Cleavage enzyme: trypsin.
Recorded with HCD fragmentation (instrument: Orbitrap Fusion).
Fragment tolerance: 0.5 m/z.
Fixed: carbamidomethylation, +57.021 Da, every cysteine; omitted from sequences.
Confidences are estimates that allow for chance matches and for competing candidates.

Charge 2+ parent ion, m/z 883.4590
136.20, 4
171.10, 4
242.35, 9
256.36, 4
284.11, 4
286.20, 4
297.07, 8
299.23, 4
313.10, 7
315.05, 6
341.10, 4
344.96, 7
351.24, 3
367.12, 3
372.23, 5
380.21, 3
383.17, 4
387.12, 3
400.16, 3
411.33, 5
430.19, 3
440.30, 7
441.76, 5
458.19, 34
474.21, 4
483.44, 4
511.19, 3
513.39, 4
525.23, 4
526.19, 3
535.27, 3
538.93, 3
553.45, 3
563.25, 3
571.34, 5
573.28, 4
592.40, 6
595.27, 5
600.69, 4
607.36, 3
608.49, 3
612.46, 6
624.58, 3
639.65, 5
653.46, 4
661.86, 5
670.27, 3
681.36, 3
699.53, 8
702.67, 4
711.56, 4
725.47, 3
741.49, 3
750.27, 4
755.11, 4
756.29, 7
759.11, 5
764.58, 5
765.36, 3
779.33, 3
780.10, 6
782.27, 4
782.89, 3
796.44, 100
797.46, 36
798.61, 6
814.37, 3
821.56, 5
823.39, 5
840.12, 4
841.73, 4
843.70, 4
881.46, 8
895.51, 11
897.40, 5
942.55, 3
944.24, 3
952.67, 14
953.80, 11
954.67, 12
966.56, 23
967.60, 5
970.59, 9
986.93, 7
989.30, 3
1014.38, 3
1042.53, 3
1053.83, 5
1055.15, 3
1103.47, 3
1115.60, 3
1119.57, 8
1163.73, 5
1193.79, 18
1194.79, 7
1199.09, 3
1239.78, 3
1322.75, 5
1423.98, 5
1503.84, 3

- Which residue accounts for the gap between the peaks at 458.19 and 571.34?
  Gap 113.15: leucine or isoleucine (L/I), residue mass 113.08.

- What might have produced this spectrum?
  GDGLTEGGLAVPGALPGER
Conf.: 99%

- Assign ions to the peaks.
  {"796.44": "y8", "797.46": "y8 M+1", "458.19": "y4", "966.56": "y10", "1193.79": "y13", "952.67": "b11-H2O", "895.51": "y9", "953.80": "b11-H2O M+1", "970.59": "b11", "699.53": "y7", "440.30": "y4-H2O", "1194.79": "y13 M+1", "571.34": "y5", "1322.75": "y14", "967.60": "y10 M+1", "573.28": "b6", "286.20": "y2-H2O", "681.36": "y7-H2O"}

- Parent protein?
  23S rRNA (Uracil-5-)-methyltransferase (rumA, A0A2N9AK84), residues 22 to 40; it is shared, with other genes numbering 1.